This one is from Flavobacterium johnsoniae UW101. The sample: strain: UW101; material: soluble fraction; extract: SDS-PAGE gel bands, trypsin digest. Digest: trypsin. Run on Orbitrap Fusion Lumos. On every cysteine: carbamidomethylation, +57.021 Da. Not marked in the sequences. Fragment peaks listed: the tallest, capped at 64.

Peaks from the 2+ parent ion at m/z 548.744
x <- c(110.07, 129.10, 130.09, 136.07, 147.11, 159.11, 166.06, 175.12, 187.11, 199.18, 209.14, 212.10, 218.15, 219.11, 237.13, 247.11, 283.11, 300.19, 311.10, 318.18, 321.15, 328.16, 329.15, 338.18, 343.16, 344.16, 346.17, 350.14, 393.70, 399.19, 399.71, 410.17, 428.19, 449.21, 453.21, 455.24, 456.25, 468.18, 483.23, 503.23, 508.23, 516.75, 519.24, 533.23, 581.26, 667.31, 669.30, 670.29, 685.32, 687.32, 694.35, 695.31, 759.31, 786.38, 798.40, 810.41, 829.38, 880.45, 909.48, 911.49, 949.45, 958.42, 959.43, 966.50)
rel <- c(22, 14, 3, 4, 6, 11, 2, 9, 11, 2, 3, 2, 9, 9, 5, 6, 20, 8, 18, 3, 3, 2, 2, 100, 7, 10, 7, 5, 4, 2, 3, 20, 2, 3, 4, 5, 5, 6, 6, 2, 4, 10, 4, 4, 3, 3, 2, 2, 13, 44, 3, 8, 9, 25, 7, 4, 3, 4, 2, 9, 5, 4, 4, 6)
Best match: M(ox)YVHPDYR (high)
Modified residues: oxidation on M1 | Backbone bonds with an ion: 6 of 7 | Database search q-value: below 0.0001 | Protein match: GCN5-related N-acetyltransferase (Fjoh_2119, A5FI30) | Residues: 75-82 | Precursor neutral mass: 1095.473 Da | Order not shown by the fragments: H4-P5
Matched peaks:
110.07: H immonium
136.07: Y immonium
175.12: y1
209.14: internal VH-CO
237.13: internal VH
247.11: b2-CH4SO
283.11: a2
311.10: b2
321.15: y2-NH3
338.18: y2
344.16: y5^2
346.17: b3-CH4SO
350.14: internal HPD
393.70: y6^2
410.17: b3
449.21: internal VHPD
453.21: y3
483.23: b4-CH4SO
516.75: parent-CH4SO^2
533.23: y4-NH3
669.30: y5-H2O
670.29: y5-NH3
687.32: y5
695.31: b6-CH4SO
759.31: b6
786.38: y6
949.45: y7